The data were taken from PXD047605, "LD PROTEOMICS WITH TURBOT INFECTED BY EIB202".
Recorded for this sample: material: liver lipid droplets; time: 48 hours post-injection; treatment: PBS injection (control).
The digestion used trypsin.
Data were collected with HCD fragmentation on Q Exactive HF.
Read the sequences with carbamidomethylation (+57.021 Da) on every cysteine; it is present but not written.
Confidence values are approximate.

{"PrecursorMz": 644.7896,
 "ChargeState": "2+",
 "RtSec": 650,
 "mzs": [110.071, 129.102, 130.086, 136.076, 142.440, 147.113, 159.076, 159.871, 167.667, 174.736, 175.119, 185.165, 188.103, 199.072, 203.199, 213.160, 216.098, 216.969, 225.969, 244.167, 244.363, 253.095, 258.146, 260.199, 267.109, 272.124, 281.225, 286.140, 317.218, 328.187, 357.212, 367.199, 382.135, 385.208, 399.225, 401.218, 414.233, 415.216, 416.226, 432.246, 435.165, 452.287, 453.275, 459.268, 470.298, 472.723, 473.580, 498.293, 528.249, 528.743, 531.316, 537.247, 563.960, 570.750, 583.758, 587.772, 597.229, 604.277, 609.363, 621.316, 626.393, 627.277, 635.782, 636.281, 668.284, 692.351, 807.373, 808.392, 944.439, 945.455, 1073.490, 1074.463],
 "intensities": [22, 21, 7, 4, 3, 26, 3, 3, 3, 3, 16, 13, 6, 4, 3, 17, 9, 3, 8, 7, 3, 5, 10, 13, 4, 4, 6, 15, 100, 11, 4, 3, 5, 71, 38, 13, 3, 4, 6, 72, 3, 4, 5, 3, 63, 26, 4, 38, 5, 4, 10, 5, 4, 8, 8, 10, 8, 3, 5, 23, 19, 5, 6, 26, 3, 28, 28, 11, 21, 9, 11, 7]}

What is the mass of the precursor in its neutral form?
The expression (m/z − 1.00728) × 2 evaluates to 1287.565 Da.

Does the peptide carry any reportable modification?
No modification to report.

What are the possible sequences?
* NTEHDAPYWR 0.99

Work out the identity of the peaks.
y1 175.119
y4 621.316
y5 692.351
y6 807.373
y7 944.439
y7++ 472.723
y8 1073.490
y8++ 537.247
y9++ 587.772
b2 216.098
b5 597.229
y4-NH3 604.277
b2-NH3 199.072
a2 188.103
parent-H2O++ 635.782
parent-NH3++ 636.281
int EHD 382.135
imm. H 110.071
imm. Y 136.076